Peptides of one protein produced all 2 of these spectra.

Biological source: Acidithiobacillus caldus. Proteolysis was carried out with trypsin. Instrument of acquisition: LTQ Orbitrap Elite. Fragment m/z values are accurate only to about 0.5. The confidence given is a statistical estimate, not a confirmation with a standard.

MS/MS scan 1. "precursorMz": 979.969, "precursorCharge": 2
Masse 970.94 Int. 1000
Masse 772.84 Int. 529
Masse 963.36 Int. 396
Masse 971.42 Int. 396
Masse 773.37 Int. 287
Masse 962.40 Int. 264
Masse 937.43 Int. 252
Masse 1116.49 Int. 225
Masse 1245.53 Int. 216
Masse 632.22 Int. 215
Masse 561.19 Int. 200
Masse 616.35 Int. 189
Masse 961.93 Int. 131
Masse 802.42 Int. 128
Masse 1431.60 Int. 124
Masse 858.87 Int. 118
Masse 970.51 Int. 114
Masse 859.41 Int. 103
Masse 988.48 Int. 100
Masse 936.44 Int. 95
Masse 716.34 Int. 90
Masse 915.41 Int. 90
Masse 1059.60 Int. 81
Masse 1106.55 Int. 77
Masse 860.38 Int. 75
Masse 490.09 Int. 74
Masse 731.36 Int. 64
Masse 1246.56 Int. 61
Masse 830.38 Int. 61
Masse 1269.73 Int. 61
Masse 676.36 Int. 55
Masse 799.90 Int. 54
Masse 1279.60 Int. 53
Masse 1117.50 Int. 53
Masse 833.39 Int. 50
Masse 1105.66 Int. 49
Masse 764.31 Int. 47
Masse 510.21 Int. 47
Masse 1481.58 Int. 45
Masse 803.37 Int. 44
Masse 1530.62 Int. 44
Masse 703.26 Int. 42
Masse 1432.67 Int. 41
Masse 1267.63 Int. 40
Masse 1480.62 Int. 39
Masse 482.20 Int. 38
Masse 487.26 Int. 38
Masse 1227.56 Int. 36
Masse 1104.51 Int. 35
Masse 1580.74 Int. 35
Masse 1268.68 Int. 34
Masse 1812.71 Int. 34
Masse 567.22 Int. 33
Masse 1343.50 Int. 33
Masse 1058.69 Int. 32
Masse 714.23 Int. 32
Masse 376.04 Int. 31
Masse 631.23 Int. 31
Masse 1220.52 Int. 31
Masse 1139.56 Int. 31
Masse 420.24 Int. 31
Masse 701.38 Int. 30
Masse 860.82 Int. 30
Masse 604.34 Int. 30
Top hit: ELGDLGEEGAGEADELARK
Match confidence: 99%
Not ruled out: none
Annotated peaks:
ion	m/z
y4	487.26
b5-H2O	510.21
b6-H2O	567.22
y5	616.35
b7	714.23
y14++	716.34
y6	731.36
y15++	772.84
y7	802.42
y7 13C	803.37
y16++	830.38
y17++	858.87
y18++	915.41
y9-H2O	970.51
precursor-H2O++	970.94
y9	988.48
y10	1059.60
y11	1116.49
y11 13C	1117.50
b12-H2O	1139.56
y12-H2O	1227.56
y12	1245.53
y12 13C	1246.56
b14	1343.50
y14	1431.60
y14 13C	1432.67
b18	1812.71

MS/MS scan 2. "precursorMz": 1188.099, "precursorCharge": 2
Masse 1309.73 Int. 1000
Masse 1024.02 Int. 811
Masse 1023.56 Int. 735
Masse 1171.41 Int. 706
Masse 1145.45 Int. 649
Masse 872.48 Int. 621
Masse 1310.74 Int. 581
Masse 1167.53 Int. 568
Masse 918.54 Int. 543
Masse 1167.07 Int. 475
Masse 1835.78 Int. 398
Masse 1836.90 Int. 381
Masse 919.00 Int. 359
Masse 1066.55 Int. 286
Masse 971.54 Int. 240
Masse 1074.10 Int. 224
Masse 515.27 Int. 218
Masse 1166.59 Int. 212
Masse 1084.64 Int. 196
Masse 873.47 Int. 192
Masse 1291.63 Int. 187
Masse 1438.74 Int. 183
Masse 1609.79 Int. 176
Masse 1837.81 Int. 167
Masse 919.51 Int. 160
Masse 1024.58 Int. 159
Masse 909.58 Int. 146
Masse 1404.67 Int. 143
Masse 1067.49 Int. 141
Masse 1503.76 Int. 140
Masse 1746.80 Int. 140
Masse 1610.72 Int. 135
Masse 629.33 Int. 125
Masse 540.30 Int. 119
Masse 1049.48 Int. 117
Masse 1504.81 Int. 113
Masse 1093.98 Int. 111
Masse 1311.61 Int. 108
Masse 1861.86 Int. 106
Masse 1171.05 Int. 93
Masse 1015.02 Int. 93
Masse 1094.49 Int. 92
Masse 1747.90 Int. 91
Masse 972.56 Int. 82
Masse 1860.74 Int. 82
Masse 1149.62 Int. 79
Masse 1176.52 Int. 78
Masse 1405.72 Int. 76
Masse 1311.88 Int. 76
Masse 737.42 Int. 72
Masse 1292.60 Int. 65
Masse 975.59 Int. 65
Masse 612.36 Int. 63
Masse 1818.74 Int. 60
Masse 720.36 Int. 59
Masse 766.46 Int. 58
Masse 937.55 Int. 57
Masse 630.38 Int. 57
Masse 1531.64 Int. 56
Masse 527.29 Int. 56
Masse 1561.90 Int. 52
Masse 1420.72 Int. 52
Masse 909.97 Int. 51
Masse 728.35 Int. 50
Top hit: MPTPLPEGNEPGALVGSVNPVGDK
Match confidence: 99%
Not ruled out: none
Annotated peaks:
ion	m/z
y5	515.27
b5	540.30
y6-NH3	612.36
y6	629.33
y6 13C	630.38
y15++	720.36
y7	728.35
b7	766.46
y9	872.48
y9 13C	873.47
y19-H2O++ or a9	909.58
y19++	918.54
b9	937.55
y10	971.54
y10 13C	972.56
y21++	1024.02
b10-NH3	1049.48
b10	1066.55
b10 13C	1067.49
y22++	1074.10
y11	1084.64
b11-H2O	1145.45
b13	1291.63
b13 13C	1292.60
y14	1309.73
y14 13C	1310.74
b14	1404.67
b14 13C	1405.72
y15-H2O	1420.72
y15	1438.74
b15	1503.76
b15 13C	1504.81
y17	1609.79
y17 13C	1610.72
b18	1746.80
b18 13C	1747.90
y19	1835.78
y19 13C	1836.90

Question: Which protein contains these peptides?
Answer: Lon protease (lon, A0A1E7YVH2).

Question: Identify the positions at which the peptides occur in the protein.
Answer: ELGDLGEEGAGEADELARK (249-267), MPTPLPEGNEPGALVGSVNPVGDK (784-807).

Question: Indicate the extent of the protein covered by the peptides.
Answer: Coverage: 43 of 817 residues, 5%.